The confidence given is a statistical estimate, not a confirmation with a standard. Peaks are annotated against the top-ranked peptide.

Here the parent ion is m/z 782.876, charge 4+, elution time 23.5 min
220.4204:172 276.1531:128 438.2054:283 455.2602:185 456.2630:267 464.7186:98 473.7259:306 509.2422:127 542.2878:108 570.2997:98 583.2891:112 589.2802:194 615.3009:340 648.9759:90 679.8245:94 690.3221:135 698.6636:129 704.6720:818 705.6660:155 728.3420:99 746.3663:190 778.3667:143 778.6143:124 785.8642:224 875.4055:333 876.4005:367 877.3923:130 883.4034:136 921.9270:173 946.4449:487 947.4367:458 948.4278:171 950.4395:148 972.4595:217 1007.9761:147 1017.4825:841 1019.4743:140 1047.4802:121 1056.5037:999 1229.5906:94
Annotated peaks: 276.1531 = y2 +EK; 589.2802 = y5 +PSE; 690.3221 = y6 +T; 876.4005 = y8 +GE; 947.4367 = y9 +A; 1229.5906 = y12 +PGK; 615.3009 = y12^2+; 679.8245 = y13^2+ +E; 785.8642 = y15^2+ +PD; 921.9270 = y18^2+ +GSK; 972.4595 = y19^2+ +T; 1007.9761 = y20^2+ +A; 1056.5037 = y21^2+ +P; 704.6720 = y21^3+; 728.3420 = y22^3+ +A; 746.3663 = b8; 875.4055 = b9 +E; 438.2054 = b9^2+; 946.4449 = b10 +A; 473.7259 = b10^2+; 1017.4825 = b11 +A; 509.2422 = b11^2+; 950.4395 = b20^2+; 464.7186 = b10-18^2+; 778.3667 = parent-18^4+; 778.6143 = parent-17^4+; 542.2878 = internal PATGSK
Peptide call: KGEGTTTAEAAPATGSKPDEPGKAGETPSEEK
Confidence: fairly confident, 90%
Modifications: none
Chemical formula: C129H210N36O54
Monoisotopic mass: 3127.4793 Da
Share of listed intensity explained: 80%
Backbone bonds with an ion: 15 of 31
Protein: Neuromodulin (GAP43, P17677)
Location: 81-112
Order taken from the database: K1-A8, G15-K17, P18-D19, P21-K23, G25-E26, P28-E30, E31-K32

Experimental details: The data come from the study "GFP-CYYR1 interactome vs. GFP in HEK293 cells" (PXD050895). The sample material stems from Homo sapiens. Protein cleavage by trypsin. MS/MS on Q Exactive HF-X, fragmentation by HCD.